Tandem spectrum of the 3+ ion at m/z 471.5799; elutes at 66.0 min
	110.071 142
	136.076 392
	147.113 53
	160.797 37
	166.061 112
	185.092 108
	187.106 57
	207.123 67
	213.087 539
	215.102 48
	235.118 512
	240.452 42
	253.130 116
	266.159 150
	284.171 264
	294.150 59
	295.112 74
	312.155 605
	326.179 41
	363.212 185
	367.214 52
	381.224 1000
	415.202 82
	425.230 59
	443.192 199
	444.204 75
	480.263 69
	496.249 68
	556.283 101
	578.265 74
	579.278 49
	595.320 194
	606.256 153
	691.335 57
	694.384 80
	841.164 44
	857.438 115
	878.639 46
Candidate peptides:
#1 IPDVMYVVDPHK (0.99)
Modified residues: none | Chemical formula: C65H101N15O18S | Theoretical neutral mass: 1411.7170 Da | Intensity explained: 60% | Source protein: Small ribosomal subunit protein uS2 (rpsB, Q97N56) | Residues: 157-168 | Species: Streptococcus pneumoniae | Precursor neutral mass: 1411.718 Da
What each peak is: 381.224 -> y3+, 312.155 -> internal PDV, 136.076 -> immonium Y, 284.171 -> y2+, 443.192 -> internal PDVM, 595.320 -> y5+, 363.212 -> y3-H2O+, 606.256 -> internal PDVMY, 266.159 -> y2-H2O+, 110.071 -> immonium H, 857.438 -> y7+, 556.283 -> b5+, 694.384 -> y6+, 496.249 -> y4+, 147.113 -> y1+

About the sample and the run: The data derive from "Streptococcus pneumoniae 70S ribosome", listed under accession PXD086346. The sample material stems from Streptococcus pneumoniae TIGR4. The sample: strain: TIGR4; material: purified 70S ribosome; extract: in-gel trypsin digest, three gel slices. Digestion of the proteins employed trypsin. Spectra from Q Exactive HF.